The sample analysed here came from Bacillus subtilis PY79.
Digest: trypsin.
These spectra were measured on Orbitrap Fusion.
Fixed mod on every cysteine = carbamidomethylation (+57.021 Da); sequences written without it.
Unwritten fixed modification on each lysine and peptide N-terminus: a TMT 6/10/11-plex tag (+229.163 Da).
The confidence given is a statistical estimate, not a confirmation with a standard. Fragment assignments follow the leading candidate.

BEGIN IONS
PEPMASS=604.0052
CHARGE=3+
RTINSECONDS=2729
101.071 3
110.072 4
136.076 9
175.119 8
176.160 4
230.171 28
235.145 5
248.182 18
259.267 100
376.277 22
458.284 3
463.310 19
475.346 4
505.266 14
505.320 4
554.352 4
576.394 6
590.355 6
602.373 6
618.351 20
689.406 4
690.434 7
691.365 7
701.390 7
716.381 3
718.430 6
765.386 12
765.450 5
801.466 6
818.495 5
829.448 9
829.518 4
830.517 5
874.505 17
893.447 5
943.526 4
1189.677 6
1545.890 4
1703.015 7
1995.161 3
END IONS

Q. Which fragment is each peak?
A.
| m/z | ion |
|---|---|
| 376.277 | y1 |
| 463.310 | y2 |
| 576.394 | y3 |
| 690.434 | y4 |
| 818.495 | y5 |
| 505.266 | b2 |
| 618.351 | b3 |
| 765.386 | b4 |
| 893.447 | b5 |
| 801.466 | y5-17 |
| 554.352 | b3-64 |
| 701.390 | b4-64 |
| 829.448 | b5-64 |
| 590.355 | a3 |
| 101.071 | immonium Q |
| 230.171 | cleaved tag |

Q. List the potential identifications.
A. M[Oxidation]QLM[Oxidation]QVQNLSK
P(correct): 0.99
Also possible: none

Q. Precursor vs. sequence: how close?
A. The calculated m/z comes out at 604.0038, for an error of +2.4 ppm.

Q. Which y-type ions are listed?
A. y1, y2, y3, y4 and y5.